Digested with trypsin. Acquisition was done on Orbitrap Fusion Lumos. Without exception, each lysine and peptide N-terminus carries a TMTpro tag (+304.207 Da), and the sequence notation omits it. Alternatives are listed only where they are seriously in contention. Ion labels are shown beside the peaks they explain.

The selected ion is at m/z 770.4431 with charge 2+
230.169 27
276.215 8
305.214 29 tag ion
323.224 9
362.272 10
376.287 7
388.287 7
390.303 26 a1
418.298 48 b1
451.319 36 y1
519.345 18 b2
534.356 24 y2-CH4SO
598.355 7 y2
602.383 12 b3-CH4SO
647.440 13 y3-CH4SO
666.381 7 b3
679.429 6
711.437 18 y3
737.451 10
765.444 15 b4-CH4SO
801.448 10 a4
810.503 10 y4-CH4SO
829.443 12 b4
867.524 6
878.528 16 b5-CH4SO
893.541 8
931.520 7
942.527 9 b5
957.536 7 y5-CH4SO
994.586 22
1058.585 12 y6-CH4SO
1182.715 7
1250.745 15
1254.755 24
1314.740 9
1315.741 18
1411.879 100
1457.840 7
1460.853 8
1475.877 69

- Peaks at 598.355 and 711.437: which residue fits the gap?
  A residue mass of 113.084, that of leucine or isoleucine (L/I), matches the observed gap of 113.082.

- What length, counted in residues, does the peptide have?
  7 amino acid residues.

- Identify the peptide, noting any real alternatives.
  ITM[+15.9949]YLM[+15.9949]K (very high, 99%)

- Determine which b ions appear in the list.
  b1, b2, b3, b4 and b5.

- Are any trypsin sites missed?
  No missed sites.